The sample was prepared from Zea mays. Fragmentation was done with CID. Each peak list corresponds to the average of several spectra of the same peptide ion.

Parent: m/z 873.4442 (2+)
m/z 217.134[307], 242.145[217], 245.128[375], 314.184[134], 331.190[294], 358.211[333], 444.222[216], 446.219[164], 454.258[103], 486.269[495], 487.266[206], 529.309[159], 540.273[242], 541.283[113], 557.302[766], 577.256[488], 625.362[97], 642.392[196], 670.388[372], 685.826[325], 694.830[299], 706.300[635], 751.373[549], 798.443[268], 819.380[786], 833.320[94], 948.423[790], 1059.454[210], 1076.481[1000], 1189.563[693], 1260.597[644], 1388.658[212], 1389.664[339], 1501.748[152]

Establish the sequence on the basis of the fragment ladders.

With m/z 873.4442 and charge 2+, the precursor has a neutral mass of 1744.874 Da.

y ions in order from the C-terminus, measured from water plus a proton (19.018):
y(n) 331.190: +312.172 = unidentified residues
y(n) 446.219: +115.029 = D
y(n) 577.256: +131.037 = M
y(n) 706.300: +129.044 = E
y(n) 819.380: +113.080 = L/I
y(n) 948.423: +129.043 = E
y(n) 1076.481: +128.058 = Q
y(n) 1189.563: +113.082 = L/I
y(n) 1260.597: +71.034 = A
y(n) 1388.658: +128.061 = Q
y(n) 1501.748: +113.090 = L/I
MH+ - last y ion: 244.13 = maybe F + P, or L/I + M; order not shown

b ladder, starting at 1.007 for a proton, read from the N-terminus:
b2 245.128: +244.121 = maybe F + P, or L/I + M; order not shown
b3 358.211: +113.083 = L/I
b4 486.269: +128.058 = Q
b5 557.302: +71.033 = A
b6 670.388: +113.086 = L/I
b7 798.443: +128.055 = Q

Combined: [244.121]LQALQELEMD[312.172]. These steps give only the mass of each gap. L stands for leucine or isoleucine, which have the same mass.

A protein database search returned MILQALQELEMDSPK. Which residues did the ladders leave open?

244.121 Da is MI, whose residues add up to 244.125.
312.172 Da is SPK, whose residues add up to 312.180.
The peptide's calculated mass is 1744.874 Da.

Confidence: 0.99
Ions assigned: 217.134 a2; 242.145 int. LQ; 245.128 b2; 331.190 y3; 358.211 b3; 446.219 y4; 486.269 b4; 487.266 b4 13C; 529.309 a5; 540.273 b5-NH3; 541.283 b5-NH3 13C; 557.302 b5; 577.256 y5; 642.392 a6; 670.388 b6; 685.826 y12-H2O++; 694.830 y12++; 706.300 y6; 751.373 y13++; 798.443 b7; 819.380 y7; 948.423 y8; 1059.454 y9-NH3; 1076.481 y9; 1189.563 y10; 1260.597 y11; 1388.658 y12; 1389.664 y12 13C; 1501.748 y13